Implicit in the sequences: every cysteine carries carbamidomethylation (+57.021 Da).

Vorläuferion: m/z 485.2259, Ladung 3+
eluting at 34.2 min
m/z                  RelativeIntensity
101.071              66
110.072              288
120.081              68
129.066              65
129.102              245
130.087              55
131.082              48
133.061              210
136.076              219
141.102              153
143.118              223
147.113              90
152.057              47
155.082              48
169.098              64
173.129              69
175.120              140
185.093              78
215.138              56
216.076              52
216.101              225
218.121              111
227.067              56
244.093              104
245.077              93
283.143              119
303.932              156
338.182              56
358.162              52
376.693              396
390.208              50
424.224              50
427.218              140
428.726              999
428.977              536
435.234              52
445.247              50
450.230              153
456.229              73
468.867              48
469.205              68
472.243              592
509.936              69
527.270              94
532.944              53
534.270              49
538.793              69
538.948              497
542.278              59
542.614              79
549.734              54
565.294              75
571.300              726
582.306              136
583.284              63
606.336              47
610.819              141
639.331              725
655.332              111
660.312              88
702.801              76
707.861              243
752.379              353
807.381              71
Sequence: DQDELTPGAAGHSR - near certain, 99%
Mods: none; Formula: C58H92N20O24; Share of listed intensity explained: 20%; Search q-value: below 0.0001
Peak annotations:
ion	m/z
imm(Q)	101.07
imm(H)	110.07
y1	175.12
a2	216.10
b2-NH3	227.07
b2	244.09
y8++	376.69
y9++	427.22
y4	456.23
y5	527.27
y7	655.33
y8	752.38

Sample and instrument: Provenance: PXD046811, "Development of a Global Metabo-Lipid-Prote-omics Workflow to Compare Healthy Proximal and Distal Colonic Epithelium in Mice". Species sampled: Mus musculus. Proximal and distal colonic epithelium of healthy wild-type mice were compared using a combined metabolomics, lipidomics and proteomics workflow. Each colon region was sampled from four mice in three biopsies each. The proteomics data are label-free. Sample conditions: genotype: wild type; health: healthy. Peptides were produced with trypsin as the protease. The fragmentation method was HCD, and the measurements were made on Q Exactive HF-X.